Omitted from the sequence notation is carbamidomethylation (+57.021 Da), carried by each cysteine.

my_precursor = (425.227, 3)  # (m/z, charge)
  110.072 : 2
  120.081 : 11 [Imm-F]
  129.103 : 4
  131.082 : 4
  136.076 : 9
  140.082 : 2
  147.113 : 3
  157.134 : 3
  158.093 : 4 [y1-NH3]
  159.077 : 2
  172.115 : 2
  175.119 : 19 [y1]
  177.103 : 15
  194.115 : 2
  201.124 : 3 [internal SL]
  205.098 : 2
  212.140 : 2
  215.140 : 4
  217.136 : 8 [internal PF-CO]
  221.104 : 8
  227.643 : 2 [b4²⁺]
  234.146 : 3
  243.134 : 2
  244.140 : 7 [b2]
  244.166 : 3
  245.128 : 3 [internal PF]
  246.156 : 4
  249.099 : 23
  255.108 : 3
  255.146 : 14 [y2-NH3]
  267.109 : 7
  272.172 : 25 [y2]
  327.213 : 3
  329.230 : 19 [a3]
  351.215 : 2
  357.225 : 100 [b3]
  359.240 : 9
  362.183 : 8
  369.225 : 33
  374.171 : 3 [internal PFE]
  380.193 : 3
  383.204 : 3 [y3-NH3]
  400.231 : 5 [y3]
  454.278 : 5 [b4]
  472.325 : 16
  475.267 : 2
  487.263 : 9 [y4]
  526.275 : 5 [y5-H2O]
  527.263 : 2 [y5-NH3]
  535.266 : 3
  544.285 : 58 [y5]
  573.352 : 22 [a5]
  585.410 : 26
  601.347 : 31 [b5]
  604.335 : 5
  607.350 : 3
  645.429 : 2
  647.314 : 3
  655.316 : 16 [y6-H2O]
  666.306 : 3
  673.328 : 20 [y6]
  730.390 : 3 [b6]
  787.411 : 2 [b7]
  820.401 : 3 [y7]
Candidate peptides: {"RSLPFEGSQPR": "99%"}
Modifications: none; Molecular formula: C55H88N18O17; Calculated mass: 1272.6575 Da; Share of listed intensity explained: 63%; From protein: Ferredoxin-fold anticodon-binding domain-containing protein 1 (FDXACB1, Q9BRP7); Residues: 196-206; Organism: Homo sapiens; Precursor neutral mass: 1272.659 Da

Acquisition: The sample was taken from Homo sapiens. Tandem mass spectra were obtained by HCD.